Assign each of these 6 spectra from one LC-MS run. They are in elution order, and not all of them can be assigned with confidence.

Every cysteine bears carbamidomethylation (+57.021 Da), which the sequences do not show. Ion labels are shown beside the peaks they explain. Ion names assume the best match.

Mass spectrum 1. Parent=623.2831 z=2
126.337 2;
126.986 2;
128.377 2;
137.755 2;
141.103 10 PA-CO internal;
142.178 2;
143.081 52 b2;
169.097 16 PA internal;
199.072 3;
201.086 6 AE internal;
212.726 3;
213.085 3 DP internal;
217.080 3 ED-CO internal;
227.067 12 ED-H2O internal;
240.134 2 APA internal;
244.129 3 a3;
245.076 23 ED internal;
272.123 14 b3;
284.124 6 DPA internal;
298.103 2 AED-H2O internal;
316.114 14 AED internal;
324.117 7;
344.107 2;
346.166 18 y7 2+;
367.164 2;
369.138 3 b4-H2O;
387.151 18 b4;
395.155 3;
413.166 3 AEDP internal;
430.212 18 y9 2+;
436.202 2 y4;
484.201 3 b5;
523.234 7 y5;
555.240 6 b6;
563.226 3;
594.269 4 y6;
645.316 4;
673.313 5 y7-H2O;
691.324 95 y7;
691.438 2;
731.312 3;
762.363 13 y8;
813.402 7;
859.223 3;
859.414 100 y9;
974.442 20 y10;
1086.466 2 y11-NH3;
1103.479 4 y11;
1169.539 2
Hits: {"AAEDPAPASSSS(fo)K": "medium, 65%", "AAEDPAPASSS(fo)SK": "very low, 10%", "AAEDPAPASS(fo)SSK": "very low, 10%"}
Observed mass: 1244.552 Da

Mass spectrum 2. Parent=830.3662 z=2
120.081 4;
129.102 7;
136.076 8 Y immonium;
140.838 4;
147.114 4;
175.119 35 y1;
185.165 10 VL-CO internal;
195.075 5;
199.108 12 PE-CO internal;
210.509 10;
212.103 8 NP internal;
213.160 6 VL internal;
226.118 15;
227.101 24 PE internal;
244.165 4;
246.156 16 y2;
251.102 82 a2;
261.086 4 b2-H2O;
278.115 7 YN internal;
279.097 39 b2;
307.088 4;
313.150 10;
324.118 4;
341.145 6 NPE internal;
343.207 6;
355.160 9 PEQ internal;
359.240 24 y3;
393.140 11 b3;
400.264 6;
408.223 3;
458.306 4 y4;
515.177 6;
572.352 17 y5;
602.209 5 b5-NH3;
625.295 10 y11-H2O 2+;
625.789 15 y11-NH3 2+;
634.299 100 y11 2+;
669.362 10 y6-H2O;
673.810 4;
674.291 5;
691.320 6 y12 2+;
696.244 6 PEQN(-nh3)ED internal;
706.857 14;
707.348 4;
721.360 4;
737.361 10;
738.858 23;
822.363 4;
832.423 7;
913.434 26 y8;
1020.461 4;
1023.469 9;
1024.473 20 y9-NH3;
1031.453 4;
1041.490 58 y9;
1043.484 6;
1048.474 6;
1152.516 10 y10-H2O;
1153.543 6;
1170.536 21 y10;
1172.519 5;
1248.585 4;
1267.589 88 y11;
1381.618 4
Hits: {"DYNPEQN(-nh3)EDNVLAR": "medium, 70%"}
Observed mass: 1658.718 Da

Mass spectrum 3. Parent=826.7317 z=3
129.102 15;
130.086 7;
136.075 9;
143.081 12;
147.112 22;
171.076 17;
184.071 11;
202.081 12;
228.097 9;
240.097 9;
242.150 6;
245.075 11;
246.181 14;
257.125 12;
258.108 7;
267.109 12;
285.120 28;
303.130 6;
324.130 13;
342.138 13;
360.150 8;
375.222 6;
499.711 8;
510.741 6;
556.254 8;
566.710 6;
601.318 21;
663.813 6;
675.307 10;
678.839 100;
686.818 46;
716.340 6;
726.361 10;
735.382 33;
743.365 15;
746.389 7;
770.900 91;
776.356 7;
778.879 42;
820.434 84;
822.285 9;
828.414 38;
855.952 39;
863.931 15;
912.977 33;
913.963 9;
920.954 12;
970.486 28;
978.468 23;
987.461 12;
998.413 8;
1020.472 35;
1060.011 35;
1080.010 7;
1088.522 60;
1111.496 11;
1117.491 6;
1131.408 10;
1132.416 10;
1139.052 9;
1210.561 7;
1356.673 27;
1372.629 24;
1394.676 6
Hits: no peptide assigned
Observed mass: 2477.173 Da

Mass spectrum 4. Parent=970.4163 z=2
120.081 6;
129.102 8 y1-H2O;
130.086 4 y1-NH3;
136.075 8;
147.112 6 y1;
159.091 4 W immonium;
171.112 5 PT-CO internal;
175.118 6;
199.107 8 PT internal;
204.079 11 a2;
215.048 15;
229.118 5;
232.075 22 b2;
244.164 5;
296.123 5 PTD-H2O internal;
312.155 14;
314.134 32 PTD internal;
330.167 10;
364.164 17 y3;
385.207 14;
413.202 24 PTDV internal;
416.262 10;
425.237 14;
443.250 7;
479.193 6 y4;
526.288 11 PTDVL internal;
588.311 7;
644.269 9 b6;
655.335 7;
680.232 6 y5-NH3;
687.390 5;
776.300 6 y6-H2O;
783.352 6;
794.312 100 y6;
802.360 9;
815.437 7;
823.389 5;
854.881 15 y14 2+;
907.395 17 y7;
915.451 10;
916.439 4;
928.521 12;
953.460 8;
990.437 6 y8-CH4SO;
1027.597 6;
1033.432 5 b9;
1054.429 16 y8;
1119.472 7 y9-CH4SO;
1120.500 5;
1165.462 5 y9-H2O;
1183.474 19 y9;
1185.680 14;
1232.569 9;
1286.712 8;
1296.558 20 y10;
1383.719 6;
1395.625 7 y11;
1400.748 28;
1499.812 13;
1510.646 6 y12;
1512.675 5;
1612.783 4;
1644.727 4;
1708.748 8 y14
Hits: {"ACPTDVLEM(ox)IPW(diox)DGCK": "fairly high, 90%"}
Calculated mass: 1938.8162 Da
Share of listed intensity explained: 59%
From protein: Photosystem I iron-sulfur center (psaC, P62090)
Residues: 20-35
Species: Arabidopsis thaliana
Observed mass: 1938.818 Da
Order not shown by the fragments: A1-C2, P3-T4, P11-W12, G14-C15

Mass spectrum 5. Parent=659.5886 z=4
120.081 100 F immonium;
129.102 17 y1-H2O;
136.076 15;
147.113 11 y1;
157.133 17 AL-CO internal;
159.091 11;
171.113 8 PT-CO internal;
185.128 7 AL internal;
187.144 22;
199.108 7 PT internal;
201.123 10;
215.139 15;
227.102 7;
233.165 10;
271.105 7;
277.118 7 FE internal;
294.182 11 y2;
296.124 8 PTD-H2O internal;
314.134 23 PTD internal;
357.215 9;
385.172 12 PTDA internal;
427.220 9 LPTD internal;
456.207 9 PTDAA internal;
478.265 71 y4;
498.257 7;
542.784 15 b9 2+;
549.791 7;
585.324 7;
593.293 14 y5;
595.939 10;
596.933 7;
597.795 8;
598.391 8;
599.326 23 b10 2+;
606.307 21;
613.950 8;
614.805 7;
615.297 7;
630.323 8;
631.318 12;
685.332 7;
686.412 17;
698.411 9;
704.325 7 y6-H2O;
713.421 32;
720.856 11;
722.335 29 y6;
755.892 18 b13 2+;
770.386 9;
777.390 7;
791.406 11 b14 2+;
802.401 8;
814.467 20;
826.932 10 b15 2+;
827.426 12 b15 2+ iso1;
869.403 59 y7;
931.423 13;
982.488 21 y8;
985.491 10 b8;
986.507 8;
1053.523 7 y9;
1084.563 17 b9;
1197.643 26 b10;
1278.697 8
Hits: {"EKRDDDLLVLPTDAALFEDPSFK as its M+1 isotope": "high, 99%"}
Calculated mass: 2633.3225 Da
Share of listed intensity explained: 62%
Observed mass: 2634.325 Da (M+1 peak)
Order not shown by the fragments: E1-L8, P11-D13, P20-S21

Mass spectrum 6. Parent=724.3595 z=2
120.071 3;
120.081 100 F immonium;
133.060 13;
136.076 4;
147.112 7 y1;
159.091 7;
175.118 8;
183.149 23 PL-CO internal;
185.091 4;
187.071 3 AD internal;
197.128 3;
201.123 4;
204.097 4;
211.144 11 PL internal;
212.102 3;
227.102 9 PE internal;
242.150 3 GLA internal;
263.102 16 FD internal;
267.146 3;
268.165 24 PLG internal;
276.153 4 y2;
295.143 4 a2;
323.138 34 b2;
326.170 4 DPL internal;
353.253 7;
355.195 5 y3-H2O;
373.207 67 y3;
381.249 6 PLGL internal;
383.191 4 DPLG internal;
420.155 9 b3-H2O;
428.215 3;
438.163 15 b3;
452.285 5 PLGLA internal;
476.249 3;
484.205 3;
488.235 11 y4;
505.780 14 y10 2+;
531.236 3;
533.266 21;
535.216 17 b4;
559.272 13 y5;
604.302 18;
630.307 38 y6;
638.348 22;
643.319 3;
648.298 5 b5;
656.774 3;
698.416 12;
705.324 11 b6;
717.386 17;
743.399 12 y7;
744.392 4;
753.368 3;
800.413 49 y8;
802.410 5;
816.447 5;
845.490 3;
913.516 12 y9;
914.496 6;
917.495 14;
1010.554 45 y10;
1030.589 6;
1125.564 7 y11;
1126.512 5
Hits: {"(fo)-FFDPLGLAADPEK": "fairly high, 90%"}
Calculated mass: 1446.7031 Da
Share of listed intensity explained: 73%
Observed mass: 1446.704 Da
Order not shown by the fragments: F1-F2

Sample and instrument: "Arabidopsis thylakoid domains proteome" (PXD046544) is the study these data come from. The sample was sourced from Arabidopsis thaliana. The study maps the protein composition of thylakoid membrane domains (grana, grana margins or connecting domain, curvature, stroma lamellae) in Arabidopsis. Thylakoids were fractionated by digitonin solubilisation and differential centrifugation, and fractions were analysed by shotgun proteomics. The two runs here are a grana and a stroma lamellae fraction. Thylakoids from rosettes solubilised with digitonin, fractions pelleted by differential centrifugation; short SDS-PAGE, in-gel trypsin digestion; C18 nanoLC 60 min gradient, Q Exactive HF data-dependent MS/MS, iRT peptides spiked. Recorded for this sample: strain: Col-0; genotype: wild type; material: thylakoid grana fraction. The enzyme used for digestion was trypsin. Ion dissociation was performed by HCD.